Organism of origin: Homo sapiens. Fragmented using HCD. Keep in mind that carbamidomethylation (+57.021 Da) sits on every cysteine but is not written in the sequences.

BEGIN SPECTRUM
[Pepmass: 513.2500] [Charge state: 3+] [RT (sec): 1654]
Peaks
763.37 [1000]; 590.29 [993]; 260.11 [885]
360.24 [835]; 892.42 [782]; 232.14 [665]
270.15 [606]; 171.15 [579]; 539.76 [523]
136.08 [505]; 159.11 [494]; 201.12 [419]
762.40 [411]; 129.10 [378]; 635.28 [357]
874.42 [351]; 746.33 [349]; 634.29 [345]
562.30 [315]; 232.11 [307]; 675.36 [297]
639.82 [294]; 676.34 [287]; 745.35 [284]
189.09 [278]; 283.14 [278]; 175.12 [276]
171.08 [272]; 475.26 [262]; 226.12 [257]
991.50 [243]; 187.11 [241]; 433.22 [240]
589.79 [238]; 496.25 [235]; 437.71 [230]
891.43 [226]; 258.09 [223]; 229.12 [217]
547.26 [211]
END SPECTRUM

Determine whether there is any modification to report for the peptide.
Yes, the following: deamidation on N11.

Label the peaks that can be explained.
{"129.10": "y1-H2O", "159.11": "SV-CO internal", "171.08": "TS-H2O internal", "187.11": "SV internal", "189.09": "TS internal", "201.12": "VT internal", "229.12": "VE internal", "232.11": "a2", "260.11": "b2", "360.24": "y3", "437.71": "y8-H2O^2+", "475.26": "y4", "496.25": "y9^2+", "539.76": "y10^2+", "547.26": "b5", "562.30": "y5", "590.29": "y11^2+", "639.82": "y12^2+", "676.34": "y6", "745.35": "y7-H2O", "763.37": "y7", "874.42": "y8-H2O", "892.42": "y8", "991.50": "y9"}

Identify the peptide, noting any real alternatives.
CVVTSVESNSN[+0.9840]GRK
Reliability: secure

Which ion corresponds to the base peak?
mz=763.37; ion=y7; description=the last 7 residues (SNSNGRK), charge 1+

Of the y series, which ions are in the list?
y3, y4, y5, y6, y7, y8, y9, y10, y11 and y12.

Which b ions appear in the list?
b2 and b5.

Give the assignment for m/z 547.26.
The peak at m/z 547.26 is the ion b5, which here means the first 5 residues (CVVTS), charge 1+.